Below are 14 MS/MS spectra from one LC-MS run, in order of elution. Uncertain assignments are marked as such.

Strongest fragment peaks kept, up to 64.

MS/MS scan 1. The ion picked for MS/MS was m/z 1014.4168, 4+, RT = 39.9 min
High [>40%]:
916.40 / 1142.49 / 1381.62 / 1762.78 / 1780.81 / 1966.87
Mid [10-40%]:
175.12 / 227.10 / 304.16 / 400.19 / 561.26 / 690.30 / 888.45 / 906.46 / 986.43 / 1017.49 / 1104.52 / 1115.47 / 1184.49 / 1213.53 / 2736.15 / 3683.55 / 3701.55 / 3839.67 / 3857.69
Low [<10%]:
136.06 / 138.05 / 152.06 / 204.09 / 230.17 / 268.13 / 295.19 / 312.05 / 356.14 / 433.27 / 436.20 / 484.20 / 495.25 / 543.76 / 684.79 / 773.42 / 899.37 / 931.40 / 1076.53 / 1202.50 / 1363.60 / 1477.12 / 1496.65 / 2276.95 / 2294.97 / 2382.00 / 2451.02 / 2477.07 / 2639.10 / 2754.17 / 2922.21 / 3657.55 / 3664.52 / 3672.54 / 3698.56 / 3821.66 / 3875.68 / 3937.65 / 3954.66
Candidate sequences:
1) [TMTpro]-QRS[Phospho]DDESPS[Phospho]TSSGSSDADQRDPAAPEPEEQEER at M+1	0.50
2) [TMTpro]-QRS[Phospho]DDESPSTSSGSS[Phospho]DADQRDPAAPEPEEQEER at M+1	0.15
3) [TMTpro]-QRS[Phospho]DDESPSTSSGS[Phospho]SDADQRDPAAPEPEEQEER at M+1	0.15
4) [TMTpro]-QRS[Phospho]DDESPSTSS[Phospho]GSSDADQRDPAAPEPEEQEER at M+1	0.10
Too few site-determining ions to place the modification firmly.
Protein match: Ubiquitin-conjugating enzyme E2 E3 (Ube2e3, P52483)
Observed mass: 4053.638 Da (M+1 peak)
Fragment annotation under the best match: 175.12: y1 | 304.16: y2 | 561.26: y4 | 690.30: y5 | 916.40: y7 | 1142.49: y9 | 1213.53: y10 | 1381.62: y12 | 1496.65: y13 | 1780.81: y15 | 1966.87: y17 | 433.27: b1 | 295.19: b2^2+ | 436.20: b4^2+ | 986.43: b5 | 1115.47: b6 | 1202.50: b7 | 899.37: y7-17 | 1363.60: y12-18 | 1762.78: y15-18 | 2294.97: y21-18 | 2382.00: y22-18 | 2754.17: y26-98 | 773.42: b4-98 | 888.45: b5-98 | 1017.49: b6-98 | 1104.52: b7-98 | 1184.49: b7-18 | 684.79: b9-98^2+ | 227.10: internal PE | 356.14: internal EPE | 400.19: internal DQR | 484.20: internal PEEQ

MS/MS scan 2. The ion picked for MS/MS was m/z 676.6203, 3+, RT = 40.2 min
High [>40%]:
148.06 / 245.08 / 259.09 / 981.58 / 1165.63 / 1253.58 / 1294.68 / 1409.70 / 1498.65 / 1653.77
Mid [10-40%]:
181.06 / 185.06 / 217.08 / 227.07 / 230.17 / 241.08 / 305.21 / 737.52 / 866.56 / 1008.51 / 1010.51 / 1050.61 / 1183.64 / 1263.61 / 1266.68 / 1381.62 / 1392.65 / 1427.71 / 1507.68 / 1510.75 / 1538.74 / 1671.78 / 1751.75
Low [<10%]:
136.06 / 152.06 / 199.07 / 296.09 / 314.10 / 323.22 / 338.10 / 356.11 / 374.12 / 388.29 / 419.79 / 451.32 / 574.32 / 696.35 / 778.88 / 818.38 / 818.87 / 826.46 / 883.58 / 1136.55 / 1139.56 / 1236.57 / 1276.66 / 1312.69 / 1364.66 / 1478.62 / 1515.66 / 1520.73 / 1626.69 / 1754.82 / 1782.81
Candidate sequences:
1) [TMTpro]-K[TMTpro]EDS[Phospho]DEDEDEE	0.99
Theoretical neutral mass: 2026.8389 Da
Intensity explained: 62%
Protein match: Nucleolin (Ncl, P09405)
Observed mass: 2026.839 Da
Fragment annotation: 148.06: y1 | 737.52: b1 | 866.56: b2 | 981.58: b3 | 1263.61: b5 | 1392.65: b6 | 1507.68: b7 | 818.87: b8^2+ | 1751.75: b9 | 259.09: y2-18 | 374.12: y3-18 | 1050.61: b4-98 | 1165.63: b5-98 | 1294.68: b6-98 | 1409.70: b7-98 | 1538.74: b8-98 | 1653.77: b9-98 | 1782.81: b10-98 | 1364.66: a6 | 217.08: internal ED-28 | 227.07: internal ED-18 | 245.08: internal ED | 305.21: tag ion

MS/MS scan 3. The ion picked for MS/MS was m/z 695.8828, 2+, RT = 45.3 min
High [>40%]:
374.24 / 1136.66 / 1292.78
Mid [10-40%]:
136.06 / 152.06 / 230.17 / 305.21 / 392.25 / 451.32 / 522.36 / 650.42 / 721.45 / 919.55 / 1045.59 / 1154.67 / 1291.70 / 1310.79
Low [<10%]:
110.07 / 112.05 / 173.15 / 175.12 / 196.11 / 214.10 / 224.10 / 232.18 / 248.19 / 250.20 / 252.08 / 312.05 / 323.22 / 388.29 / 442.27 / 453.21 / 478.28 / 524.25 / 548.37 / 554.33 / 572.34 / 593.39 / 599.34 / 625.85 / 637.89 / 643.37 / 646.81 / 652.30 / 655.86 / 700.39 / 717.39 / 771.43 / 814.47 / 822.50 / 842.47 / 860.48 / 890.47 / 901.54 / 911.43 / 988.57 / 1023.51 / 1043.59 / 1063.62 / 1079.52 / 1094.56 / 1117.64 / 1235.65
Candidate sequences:
1) [TMTpro]-S[Phospho]PTAGAAK[TMTpro]	0.99
Theoretical neutral mass: 1389.7514 Da
Intensity explained: 24%
Protein match: Microtubule-associated protein RP/EB family member 2 (Mapre2, Q8R001)
Observed mass: 1389.751 Da
Fragment annotation: 451.32: y1 | 522.36: y2 | 593.39: y3 | 650.42: y4 | 721.45: y5 | 822.50: y6 | 919.55: y7 | 901.54: y7-18 | 572.34: b3-98 | 652.30: b3-18 | 643.37: b4-98 | 700.39: b5-98 | 771.43: b6-98 | 842.47: b7-98 | 305.21: tag ion

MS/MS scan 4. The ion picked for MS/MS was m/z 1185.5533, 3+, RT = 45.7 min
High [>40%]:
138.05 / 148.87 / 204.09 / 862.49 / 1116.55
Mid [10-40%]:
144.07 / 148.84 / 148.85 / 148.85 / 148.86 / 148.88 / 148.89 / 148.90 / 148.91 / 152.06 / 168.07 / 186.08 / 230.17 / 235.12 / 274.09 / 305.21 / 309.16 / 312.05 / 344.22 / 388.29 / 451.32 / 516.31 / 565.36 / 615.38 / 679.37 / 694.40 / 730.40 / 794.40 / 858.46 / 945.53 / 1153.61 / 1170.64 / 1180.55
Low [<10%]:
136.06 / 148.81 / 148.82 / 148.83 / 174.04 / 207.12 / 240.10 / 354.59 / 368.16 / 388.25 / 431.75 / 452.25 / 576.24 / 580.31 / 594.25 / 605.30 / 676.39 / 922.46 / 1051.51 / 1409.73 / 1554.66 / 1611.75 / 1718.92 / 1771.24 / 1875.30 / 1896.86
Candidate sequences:
1) [TMTpro]-M[Oxidation]QVDQEEPHTEEQQQQPQT[Phospho]PAENK[TMTpro] at M+1	0.99
Theoretical neutral mass: 3552.6325 Da
Intensity explained: 41%
Protein match: Heat shock 70 kDa protein 4 (Hspa4, Q61316)
Observed mass: 3553.638 Da (M+1 peak)
Fragment annotation: 451.32: y1 | 565.36: y2 | 694.40: y3 | 862.49: y5 | 431.75: y5^2+ | 452.25: b1 | 580.31: b2 | 679.37: b3 | 794.40: b4 | 922.46: b5 | 1051.51: b6 | 1180.55: b7 | 676.39: y3-18 | 945.53: y6-98 | 1170.64: y8-98 | 516.31: b2-64 | 615.38: b3-64 | 730.40: b4-64 | 858.46: b5-64 | 1116.55: b7-64 | 368.16: internal HTE | 594.25: internal PHTEE | 305.21: tag ion

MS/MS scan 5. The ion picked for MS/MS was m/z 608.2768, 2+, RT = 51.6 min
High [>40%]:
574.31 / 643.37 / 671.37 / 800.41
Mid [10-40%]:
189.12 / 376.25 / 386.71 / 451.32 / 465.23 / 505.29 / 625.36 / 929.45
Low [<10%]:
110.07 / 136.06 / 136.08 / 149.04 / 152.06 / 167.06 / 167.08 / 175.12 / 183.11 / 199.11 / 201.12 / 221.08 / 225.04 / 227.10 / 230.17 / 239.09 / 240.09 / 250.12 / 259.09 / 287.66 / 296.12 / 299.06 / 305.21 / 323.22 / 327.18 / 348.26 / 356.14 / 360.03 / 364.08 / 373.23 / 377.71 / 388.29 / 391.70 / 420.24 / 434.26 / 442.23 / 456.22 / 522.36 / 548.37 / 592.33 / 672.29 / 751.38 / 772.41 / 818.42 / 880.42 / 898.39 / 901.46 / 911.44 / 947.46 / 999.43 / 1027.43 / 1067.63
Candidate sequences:
1) [TMTpro]-AES[Phospho]PEEVA	0.99
Theoretical neutral mass: 1214.5393 Da
Intensity explained: 46%
Protein match: E3 ubiquitin-protein ligase HUWE1 (Huwe1, Q7TMY8)
Observed mass: 1214.539 Da
Fragment annotation: 189.12: y2 | 376.25: b1 | 505.29: b2 | 672.29: b3 | 898.39: b5 | 1027.43: b6 | 574.31: b3-98 | 671.37: b4-98 | 800.41: b5-98 | 929.45: b6-98 | 348.26: a1 | 999.43: a6 | 199.11: internal PE-28 | 227.10: internal PE | 259.09: internal EE | 356.14: internal PEE | 305.21: tag ion

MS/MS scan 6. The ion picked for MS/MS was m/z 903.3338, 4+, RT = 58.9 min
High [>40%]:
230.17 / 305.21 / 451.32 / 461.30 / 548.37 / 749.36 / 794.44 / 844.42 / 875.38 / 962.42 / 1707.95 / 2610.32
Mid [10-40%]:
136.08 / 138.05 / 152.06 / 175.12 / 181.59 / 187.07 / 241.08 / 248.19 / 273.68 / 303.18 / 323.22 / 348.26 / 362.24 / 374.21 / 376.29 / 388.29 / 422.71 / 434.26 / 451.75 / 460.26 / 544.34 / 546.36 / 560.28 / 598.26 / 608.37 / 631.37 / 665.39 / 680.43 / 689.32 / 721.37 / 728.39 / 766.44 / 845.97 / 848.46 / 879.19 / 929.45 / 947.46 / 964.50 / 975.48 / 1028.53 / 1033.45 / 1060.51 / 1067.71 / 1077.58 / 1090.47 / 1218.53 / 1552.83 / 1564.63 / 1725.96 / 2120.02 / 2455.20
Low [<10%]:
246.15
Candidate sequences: not identified
Observed mass: 3609.306 Da

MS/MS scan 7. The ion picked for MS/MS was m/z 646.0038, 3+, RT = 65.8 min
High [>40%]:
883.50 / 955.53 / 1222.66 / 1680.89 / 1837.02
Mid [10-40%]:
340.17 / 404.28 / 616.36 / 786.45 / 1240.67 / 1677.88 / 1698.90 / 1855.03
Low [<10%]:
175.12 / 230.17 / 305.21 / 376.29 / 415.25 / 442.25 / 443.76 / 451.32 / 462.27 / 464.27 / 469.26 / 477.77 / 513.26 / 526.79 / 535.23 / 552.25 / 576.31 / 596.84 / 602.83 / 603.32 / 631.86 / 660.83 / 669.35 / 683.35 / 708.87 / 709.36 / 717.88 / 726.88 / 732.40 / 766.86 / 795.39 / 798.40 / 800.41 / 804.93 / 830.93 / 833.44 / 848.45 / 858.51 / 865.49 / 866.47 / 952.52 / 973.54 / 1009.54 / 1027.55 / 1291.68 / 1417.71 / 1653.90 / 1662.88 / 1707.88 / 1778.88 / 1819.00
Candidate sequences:
1) [TMTpro]-VPN[Deamidated]GRGS[Phospho]PPINSLSR	0.90
Theoretical neutral mass: 1934.9900 Da
Intensity explained: 51%
Protein match: Solute carrier family 45 member 4 (Slc45a4, Q0P5V9)
Observed mass: 1934.990 Da
Fragment annotation: 175.12: y1 | 462.27: y4 | 576.31: y5 | 786.45: y7 | 883.50: y8 | 442.25: y8^2+ | 660.83: y12^2+ | 766.86: y14^2+ | 404.28: b1 | 616.36: b3 | 415.25: b5^2+ | 443.76: b6^2+ | 865.49: y8-18 | 866.47: y8-17 | 952.52: y9-98 | 1009.54: y10-98 | 1222.66: y12-98 | 669.35: y13-98^2+ | 717.88: y14-98^2+ | 955.53: b7-98 | 526.79: b8-98^2+ | 631.86: b10-98^2+ | 732.40: b12-98^2+ | 376.29: a1 | 305.21: tag ion

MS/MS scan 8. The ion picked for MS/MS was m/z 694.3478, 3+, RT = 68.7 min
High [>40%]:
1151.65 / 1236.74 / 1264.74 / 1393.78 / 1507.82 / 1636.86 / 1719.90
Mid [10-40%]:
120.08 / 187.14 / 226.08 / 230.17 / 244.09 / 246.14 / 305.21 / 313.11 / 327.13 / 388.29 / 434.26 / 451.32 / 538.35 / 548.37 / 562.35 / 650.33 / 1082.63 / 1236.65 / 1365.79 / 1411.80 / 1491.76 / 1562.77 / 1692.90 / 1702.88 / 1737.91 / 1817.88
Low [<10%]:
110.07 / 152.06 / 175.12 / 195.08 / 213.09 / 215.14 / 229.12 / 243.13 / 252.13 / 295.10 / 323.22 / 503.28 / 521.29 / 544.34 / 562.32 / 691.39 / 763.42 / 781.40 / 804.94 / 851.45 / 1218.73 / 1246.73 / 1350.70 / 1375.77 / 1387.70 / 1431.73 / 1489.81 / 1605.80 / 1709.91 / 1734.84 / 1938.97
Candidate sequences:
1) [TMTpro]-ESEK[TMTpro]S[Phospho]LENETLN	0.90
2) [TMTpro]-ESEK[TMTpro]SLENET[Phospho]LN	0.05
Too few site-determining ions to place the modification firmly.
Theoretical neutral mass: 2080.0222 Da
Intensity explained: 54%
Protein match: Eukaryotic translation initiation factor 4B (Eif4b, Q8BGD9)
Observed mass: 2080.022 Da
Fragment annotation under the best match: 246.14: y2 | 434.26: b1 | 521.29: b2 | 650.33: b3 | 1082.63: b4 | 1491.76: b7 | 1605.80: b8 | 1734.84: b9 | 229.12: y2-17 | 503.28: b2-18 | 1151.65: b5-98 | 1264.74: b6-98 | 1393.78: b7-98 | 1507.82: b8-98 | 1636.86: b9-98 | 1737.91: b10-98 | 1817.88: b10-18 | 187.14: internal TL-28 | 215.14: internal TL | 226.08: internal EN-18 | 243.13: internal LE | 244.09: internal EN | 544.34: internal EK[TMTpro]-18 | 562.35: internal EK[TMTpro] | 305.21: tag ion

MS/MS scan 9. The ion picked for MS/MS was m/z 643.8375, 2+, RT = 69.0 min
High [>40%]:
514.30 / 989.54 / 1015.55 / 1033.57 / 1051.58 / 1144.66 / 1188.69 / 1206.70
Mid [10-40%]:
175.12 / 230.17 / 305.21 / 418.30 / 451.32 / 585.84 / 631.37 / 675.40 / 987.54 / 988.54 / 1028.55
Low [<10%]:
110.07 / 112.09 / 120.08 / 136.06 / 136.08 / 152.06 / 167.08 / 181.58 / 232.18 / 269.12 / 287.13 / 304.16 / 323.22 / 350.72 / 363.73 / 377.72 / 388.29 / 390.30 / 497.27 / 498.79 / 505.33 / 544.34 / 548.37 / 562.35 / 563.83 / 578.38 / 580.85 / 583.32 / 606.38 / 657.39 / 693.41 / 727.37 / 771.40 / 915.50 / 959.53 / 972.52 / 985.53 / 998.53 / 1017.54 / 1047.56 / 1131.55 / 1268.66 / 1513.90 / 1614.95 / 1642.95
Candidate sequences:
1) [TMTpro]-LSTS[Phospho]PLER	0.99
Theoretical neutral mass: 1285.6604 Da
Intensity explained: 24%
Protein match: Histone deacetylase 4 (Hdac4, Q6NZM9)
Observed mass: 1285.660 Da
Fragment annotation: 175.12: y1 | 304.16: y2 | 514.30: y4 | 418.30: b1 | 505.33: b2 | 606.38: b3 | 287.13: y2-17 | 497.27: y4-17 | 583.32: y5-98 | 771.40: y7-98 | 675.40: b4-98 | 390.30: a1 | 578.38: a3 | 112.09: imm. R-17 | 305.21: tag ion

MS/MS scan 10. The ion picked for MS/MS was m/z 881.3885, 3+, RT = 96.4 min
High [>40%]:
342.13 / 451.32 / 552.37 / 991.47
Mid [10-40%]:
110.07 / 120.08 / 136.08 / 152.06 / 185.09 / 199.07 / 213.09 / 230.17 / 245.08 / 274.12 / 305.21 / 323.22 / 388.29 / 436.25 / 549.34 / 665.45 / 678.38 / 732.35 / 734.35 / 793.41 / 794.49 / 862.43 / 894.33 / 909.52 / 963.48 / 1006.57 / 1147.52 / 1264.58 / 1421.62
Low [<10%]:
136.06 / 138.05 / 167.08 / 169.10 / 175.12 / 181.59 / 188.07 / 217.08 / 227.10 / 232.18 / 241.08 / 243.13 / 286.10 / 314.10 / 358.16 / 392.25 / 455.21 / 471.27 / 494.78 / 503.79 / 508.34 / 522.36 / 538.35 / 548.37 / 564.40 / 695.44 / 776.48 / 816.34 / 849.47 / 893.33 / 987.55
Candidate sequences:
1) [TMTpro]-MLEDS[Phospho]ESS[Phospho]YEPDELTK[TMTpro] at M+1	0.50
2) [TMTpro]-MLEDS[Phospho]ES[Phospho]SYEPDELTK[TMTpro] at M+1	0.25
3) [TMTpro]-MLEDS[Phospho]ESSY[Phospho]EPDELTK[TMTpro] at M+1	0.15
4) [TMTpro]-MLEDSES[Phospho]S[Phospho]YEPDELTK[TMTpro] at M+1	0.05
Too few site-determining ions to place the modification firmly.
Observed mass: 2641.144 Da (M+1 peak)
Fragment annotation under the best match: 451.32: y1 | 552.37: y2 | 665.45: y3 | 794.49: y4 | 909.52: y5 | 1006.57: y6 | 503.79: y6^2+ | 436.25: b1 | 549.34: b2 | 678.38: b3 | 793.41: b4 | 776.48: y4-18 | 494.78: y6-18^2+ | 862.43: b5-98 | 991.47: b6-98 | 185.09: internal PD-28 | 199.07: internal ES-18 | 213.09: internal PD | 217.08: internal ES | 227.10: internal EP | 243.13: internal LE | 245.08: internal ED | 342.13: internal EPD | 358.16: internal LED | 455.21: internal PDEL | 136.08: imm. Y | 305.21: tag ion

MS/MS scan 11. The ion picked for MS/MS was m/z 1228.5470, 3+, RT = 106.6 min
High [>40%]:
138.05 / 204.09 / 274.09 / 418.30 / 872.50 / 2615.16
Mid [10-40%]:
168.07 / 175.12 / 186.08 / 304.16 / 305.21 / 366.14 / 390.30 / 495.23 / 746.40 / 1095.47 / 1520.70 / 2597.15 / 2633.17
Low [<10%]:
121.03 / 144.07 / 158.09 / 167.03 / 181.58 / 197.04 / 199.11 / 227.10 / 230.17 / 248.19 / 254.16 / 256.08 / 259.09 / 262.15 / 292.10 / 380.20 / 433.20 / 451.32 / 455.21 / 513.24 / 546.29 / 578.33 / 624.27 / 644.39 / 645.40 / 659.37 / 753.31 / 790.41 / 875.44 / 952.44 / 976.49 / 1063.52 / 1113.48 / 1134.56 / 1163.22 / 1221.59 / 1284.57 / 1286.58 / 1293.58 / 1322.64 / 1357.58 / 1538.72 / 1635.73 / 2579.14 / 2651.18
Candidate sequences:
1) [TMTpro]-LPELDPRGS[Phospho]DEENLDS[Phospho]ETSASTESLLEER at M+1	0.95
Theoretical neutral mass: 3681.6144 Da
Intensity explained: 36%
Protein match: Unconventional myosin-IXb (Myo9b, Q9QY06)
Observed mass: 3682.619 Da (M+1 peak)
Fragment annotation: 175.12: y1 | 304.16: y2 | 433.20: y3 | 546.29: y4 | 659.37: y5 | 746.40: y6 | 875.44: y7 | 976.49: y8 | 1063.52: y9 | 1134.56: y10 | 1221.59: y11 | 1322.64: y12 | 418.30: b1 | 644.39: b3 | 872.50: b5 | 158.09: y1-17 | 1520.70: y14-98 | 1635.73: y15-98 | 390.30: a1 | 455.21: internal PELD | 305.21: tag ion | 645.40: b3 iso1

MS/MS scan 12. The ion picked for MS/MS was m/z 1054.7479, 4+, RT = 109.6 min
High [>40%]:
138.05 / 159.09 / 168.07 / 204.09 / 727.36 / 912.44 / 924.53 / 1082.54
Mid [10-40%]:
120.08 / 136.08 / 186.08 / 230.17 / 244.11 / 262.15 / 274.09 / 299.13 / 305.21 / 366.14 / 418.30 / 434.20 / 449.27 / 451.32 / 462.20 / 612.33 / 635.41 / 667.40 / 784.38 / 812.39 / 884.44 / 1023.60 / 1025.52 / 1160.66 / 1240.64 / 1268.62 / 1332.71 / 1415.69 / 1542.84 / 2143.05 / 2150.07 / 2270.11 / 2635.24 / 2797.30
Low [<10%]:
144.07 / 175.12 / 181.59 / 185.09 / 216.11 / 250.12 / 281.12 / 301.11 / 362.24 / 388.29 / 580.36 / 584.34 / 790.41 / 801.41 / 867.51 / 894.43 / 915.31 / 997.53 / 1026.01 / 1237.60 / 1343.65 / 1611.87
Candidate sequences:
1) [TMTpro]-GSYN[Deamidated]GQIGWFPSNYVT[Phospho]EEGDSPLGDHVGSLSEK[TMTpro]	0.90
Theoretical neutral mass: 4214.9607 Da
Intensity explained: 60%
Protein match: SH2/SH3 adapter protein Nck1 (Nck1, Q99M51)
Observed mass: 4214.962 Da
Fragment annotation: 451.32: y1 | 580.36: y2 | 667.40: y3 | 867.51: y5 | 924.53: y6 | 1023.60: y7 | 1160.66: y8 | 1332.71: y10 | 1542.84: y12 | 362.24: b1 | 449.27: b2 | 612.33: b3 | 727.36: b4 | 784.38: b5 | 912.44: b6 | 1025.52: b7 | 1082.54: b8 | 1268.62: b9 | 1415.69: b10 | 1611.87: y13-18 | 2143.05: y18-98 | 894.43: b6-18 | 584.34: a3 | 884.44: a6 | 997.53: a7 | 1240.64: a9 | 185.09: internal PS | 216.11: internal GW-28 | 244.11: internal GW | 281.12: internal PSN-18 | 299.13: internal PSN | 301.11: internal N[Deamidated]GQ | 462.20: internal PSNY | 120.08: imm. F | 136.08: imm. Y | 159.09: imm. W | 305.21: tag ion

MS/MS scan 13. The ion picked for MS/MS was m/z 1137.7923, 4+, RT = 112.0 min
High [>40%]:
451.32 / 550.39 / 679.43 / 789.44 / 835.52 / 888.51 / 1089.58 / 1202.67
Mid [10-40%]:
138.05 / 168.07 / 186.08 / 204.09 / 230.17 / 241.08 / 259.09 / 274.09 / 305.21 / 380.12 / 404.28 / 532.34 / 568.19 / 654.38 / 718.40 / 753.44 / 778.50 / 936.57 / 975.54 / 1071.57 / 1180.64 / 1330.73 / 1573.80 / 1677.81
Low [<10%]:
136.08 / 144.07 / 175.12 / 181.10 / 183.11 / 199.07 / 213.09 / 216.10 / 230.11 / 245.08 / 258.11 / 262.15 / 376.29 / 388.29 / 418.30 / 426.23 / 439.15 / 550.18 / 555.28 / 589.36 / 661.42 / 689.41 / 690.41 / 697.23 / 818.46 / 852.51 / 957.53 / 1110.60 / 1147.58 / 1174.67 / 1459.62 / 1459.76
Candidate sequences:
1) [TMTpro]-EAALEEAELESLDPM[Oxidation]TPGPY[Phospho]TPQPPDLYDNNTSLSVSR at M+1	0.25
2) [TMTpro]-IC[Carbamidomethyl]PTDGTQTM[Oxidation]DGFC[Carbamidomethyl]SRSQHSSSTSHWRQEVVDVK[TMTpro]	0.20
3) [TMTpro]-EAALEEAELESLDPM[Oxidation]TPGPYTPQPPDLY[Phospho]DNNTSLSVSR at M+1	0.10
4) something unlisted	0.45
Observed mass: 4547.140 Da (M+1 peak)
Fragment annotation under the best match: 175.12: y1 | 262.15: y2 | 1677.81: y15 | 689.41: b4 | 818.46: b5 | 1147.58: b8 | 661.42: a4 | 136.08: imm. Y | 305.21: tag ion | 690.41: b4 iso1

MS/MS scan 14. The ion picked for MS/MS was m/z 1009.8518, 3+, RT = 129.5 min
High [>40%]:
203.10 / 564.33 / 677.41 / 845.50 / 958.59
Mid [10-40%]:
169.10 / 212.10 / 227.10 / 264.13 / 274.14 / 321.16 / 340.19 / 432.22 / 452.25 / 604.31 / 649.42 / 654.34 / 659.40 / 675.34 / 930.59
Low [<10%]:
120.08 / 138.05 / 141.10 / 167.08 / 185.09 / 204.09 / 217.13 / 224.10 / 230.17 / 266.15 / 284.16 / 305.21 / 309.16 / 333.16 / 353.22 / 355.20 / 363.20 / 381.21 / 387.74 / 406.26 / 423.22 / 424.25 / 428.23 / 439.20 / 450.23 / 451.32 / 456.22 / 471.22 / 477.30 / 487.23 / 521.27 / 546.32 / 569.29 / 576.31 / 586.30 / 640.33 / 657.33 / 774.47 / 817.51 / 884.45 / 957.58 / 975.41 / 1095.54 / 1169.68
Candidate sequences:
1) [TMTpro]-TASLPAIPNPFPELTGAAPGS[Phospho]PPSVAPS	0.90
Theoretical neutral mass: 3026.5327 Da
Intensity explained: 74%
Protein match: Growth factor receptor-bound protein 10 (Grb10, Q60760)
Observed mass: 3026.534 Da
Fragment annotation: 203.10: y2 | 274.14: y3 | 654.34: y7 | 975.41: y10 | 406.26: b1 | 477.30: b2 | 564.33: b3 | 677.41: b4 | 774.47: b5 | 845.50: b6 | 958.59: b7 | 1169.68: b9 | 185.09: y2-18 | 355.20: y4-18 | 546.32: b3-18 | 659.40: b4-18 | 649.42: a4 | 817.51: a6 | 930.59: a7 | 141.10: internal PA-28 | 169.10: internal PA | 212.10: internal PN | 227.10: internal PE | 266.15: internal PSV-18 | 284.16: internal PSV | 309.16: internal PNP | 340.19: internal PEL | 381.21: internal PPSV | 452.25: internal PPSVA | 456.22: internal PNPF | 471.22: internal PFPE | 569.29: internal PELTGA | 120.08: imm. F | 305.21: tag ion

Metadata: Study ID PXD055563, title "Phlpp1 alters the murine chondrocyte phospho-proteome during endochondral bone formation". Species of origin: Mus musculus. Sample conditions: material: chondrocytes; extract: phosphopeptide enriched (Fe-NTA); fraction: 08. Enzymatic digestion was performed using trypsin. The measurements were made on Orbitrap Fusion Lumos.